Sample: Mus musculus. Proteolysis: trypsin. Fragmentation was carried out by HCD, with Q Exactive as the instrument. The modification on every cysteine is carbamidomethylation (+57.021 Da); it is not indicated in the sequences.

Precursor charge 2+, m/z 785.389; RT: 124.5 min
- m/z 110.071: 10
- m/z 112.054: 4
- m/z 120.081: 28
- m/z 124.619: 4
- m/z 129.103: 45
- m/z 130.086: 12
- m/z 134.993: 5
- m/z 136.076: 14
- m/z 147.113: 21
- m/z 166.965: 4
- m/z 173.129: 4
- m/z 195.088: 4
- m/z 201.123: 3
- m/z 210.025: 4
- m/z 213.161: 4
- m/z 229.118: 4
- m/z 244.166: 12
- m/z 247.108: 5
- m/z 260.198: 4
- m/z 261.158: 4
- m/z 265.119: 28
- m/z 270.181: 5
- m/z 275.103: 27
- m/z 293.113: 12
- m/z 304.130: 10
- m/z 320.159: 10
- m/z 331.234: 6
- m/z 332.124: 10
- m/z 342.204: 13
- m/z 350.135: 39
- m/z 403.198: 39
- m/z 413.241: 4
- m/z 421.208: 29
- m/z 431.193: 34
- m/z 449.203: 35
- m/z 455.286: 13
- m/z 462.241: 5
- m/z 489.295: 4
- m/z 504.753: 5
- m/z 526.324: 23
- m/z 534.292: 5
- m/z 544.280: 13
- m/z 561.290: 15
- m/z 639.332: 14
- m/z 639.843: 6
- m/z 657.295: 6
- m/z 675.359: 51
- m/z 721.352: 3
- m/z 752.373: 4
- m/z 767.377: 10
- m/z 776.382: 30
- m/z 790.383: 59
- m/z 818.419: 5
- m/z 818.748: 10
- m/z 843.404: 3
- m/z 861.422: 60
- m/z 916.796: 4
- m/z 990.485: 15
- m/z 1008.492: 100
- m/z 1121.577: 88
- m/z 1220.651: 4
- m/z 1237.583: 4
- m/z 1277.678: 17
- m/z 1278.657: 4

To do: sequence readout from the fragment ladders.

The precursor at m/z 785.389 with charge 2+ has a neutral mass of 1568.763 Da.

From a start of water plus a proton (19.018), the y ions read from the C-terminal end:
y1 147.113: +128.095 = K
y3 489.295: +342.182 = a gap that may be R + W (this step gives no order)
y ion 675.359: +186.064 = a gap that may be W, or A + D, or E + G (this step gives no order)
y ion 790.383: +115.024 = tentatively D
y ion 861.422: +71.039 = A
y ion 1008.492: +147.070 = F
y ion 1121.577: +113.085 = L/I
y ion 1220.651: +99.074 = V
y ion 1277.678: +57.027 = G
Last y ion to MH+: 292.09 = a gap that may be E + Y (this step gives no order)

For the b series, read from the N-terminus and start from a proton (1.007):
b2 293.113: +292.106 = a gap that may be E + Y (this step gives no order)
b3 350.135: +57.022 = G
b4 449.203: +99.068 = V
b ion 1237.583: +788.380 = an unread stretch
(MH+ - H2O) less the final b ion: 314.18 = a gap that may be K + W (this step gives no order)

b 1237.583 plus y 489.295 differs from the neutral mass plus two protons by 156.10 = R
b 1237.583 plus y 147.113 differs from the neutral mass plus two protons by 186.08 = W

These singly charged ions give only part of the sequence: {292.106}GVLFA{115.024}{186.064}RWK. I and L are not distinguished.

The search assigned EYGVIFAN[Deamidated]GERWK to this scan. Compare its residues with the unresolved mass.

EY accounts for the 292.106 gap (calc. 292.106).
N[Deamidated] accounts for the 115.024 gap (calc. 115.027).
GE accounts for the 186.064 gap (calc. 186.064).
Peptide mass: 1568.762 Da (calculated).

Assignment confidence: almost certain, 99%
Matched peaks: 1008.49 (y8), 1121.58 (y9), 861.42 (y7), 790.38 (y6), 675.36 (y5), 129.10 (y1-18), 350.14 (b3), 449.20 (b4), 431.19 (b4-18), 776.38 (parent-18^2), 421.21 (a4), 120.08 (imm. F), 265.12 (a2), 275.10 (b2-18), 147.11 (y1), 1277.68 (y11), 990.49 (y8-18), 561.29 (y9^2), 639.33 (y11^2), 136.08 (imm. Y), 544.28 (b5-18), 130.09 (y1-17), 293.11 (b2), 320.16 (internal-YGV), 332.12 (b3-18), 504.75 (y8^2), 270.18 (internal-GVI), 1220.65 (y10), 489.30 (y3), 1237.58 (b11), 261.16 (internal-IF), 213.16 (internal-VI), 843.40 (y7-18)